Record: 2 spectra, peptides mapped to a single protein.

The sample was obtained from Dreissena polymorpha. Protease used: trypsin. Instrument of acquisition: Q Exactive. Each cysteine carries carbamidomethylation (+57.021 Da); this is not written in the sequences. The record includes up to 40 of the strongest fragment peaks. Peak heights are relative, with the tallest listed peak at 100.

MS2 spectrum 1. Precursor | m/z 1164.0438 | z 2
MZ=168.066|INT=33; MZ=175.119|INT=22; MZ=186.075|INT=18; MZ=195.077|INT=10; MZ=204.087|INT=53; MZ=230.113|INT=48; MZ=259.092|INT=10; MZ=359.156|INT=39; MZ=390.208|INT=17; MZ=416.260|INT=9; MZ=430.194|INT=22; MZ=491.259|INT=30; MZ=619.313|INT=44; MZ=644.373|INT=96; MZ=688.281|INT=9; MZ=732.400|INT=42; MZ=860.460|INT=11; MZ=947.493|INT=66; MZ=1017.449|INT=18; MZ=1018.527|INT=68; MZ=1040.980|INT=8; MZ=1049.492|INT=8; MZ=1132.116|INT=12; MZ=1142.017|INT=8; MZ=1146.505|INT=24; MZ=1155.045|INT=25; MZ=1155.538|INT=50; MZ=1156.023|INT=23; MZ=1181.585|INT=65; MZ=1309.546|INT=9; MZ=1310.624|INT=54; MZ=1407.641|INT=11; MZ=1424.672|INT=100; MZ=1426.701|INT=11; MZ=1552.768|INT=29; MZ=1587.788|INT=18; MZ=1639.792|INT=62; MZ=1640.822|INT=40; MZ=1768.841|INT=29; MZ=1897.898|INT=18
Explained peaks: y1 +R at 175.119, y3 +TN at 390.208, y4 +T at 491.259, y5 +Q at 619.313, y6 +L at 732.400, y7 +Q at 860.460, y8 +S at 947.493, y9 +A at 1018.527, y10 +Y at 1181.585, y11 +E at 1310.624, y12 +N at 1424.672, y13 +K at 1552.768, y14 +S at 1639.792, y15 +E at 1768.841, y16 +E at 1897.898, y18^2 +EA at 1049.492, b2 +TQ at 230.113, b3 +E at 359.156, b4 +A at 430.194, b6 +EE at 688.281, b9 +SKN at 1017.449, b10 +E at 1146.505, b11 +Y at 1309.546, y12-17 at 1407.641, y18-17^2 at 1040.980, parent-18^2 at 1155.045, parent-17^2 at 1155.538, EE internal at 259.092
Peptide: TQEAEESKNEYASQLQTTNR [99%]

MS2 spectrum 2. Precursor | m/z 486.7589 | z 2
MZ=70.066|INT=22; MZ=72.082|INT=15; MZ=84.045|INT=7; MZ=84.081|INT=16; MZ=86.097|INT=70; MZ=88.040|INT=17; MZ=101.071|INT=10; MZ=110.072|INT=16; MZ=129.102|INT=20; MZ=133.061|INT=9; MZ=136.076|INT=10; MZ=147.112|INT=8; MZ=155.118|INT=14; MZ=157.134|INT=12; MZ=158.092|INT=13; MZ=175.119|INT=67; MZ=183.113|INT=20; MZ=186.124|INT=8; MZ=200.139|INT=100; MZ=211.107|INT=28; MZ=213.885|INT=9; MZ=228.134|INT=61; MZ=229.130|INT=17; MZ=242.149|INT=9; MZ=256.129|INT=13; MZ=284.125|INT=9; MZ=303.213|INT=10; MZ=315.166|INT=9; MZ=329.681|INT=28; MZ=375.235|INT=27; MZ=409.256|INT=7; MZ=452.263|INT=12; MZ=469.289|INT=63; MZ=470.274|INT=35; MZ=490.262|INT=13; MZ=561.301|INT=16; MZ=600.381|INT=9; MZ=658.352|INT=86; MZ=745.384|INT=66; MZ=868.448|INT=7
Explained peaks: y1 +R at 175.119, y3 +VT at 375.235, y4 +D at 490.262, y5 +A at 561.301, y6 +P at 658.352, y6^2 at 329.681, y7 +S at 745.384, b2 +NL at 228.134, b3 +S at 315.166, y1-17 at 158.092, b2-17 at 211.107, a2 at 200.139, SPA internal at 256.129, PAD internal at 284.125, Imm-P at 70.066, Imm-V at 72.082, Imm-L/I at 86.097, Imm-D at 88.040
Peptide: NLSPADVTR [99%]

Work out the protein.
Formin-binding protein 1-like (DPMN_154553, A0A9D4FR11).

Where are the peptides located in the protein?
TQEAEESKNEYASQLQTTNR (178-197), NLSPADVTR (299-307).

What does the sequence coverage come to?
29 of 578 residues; coverage 5%.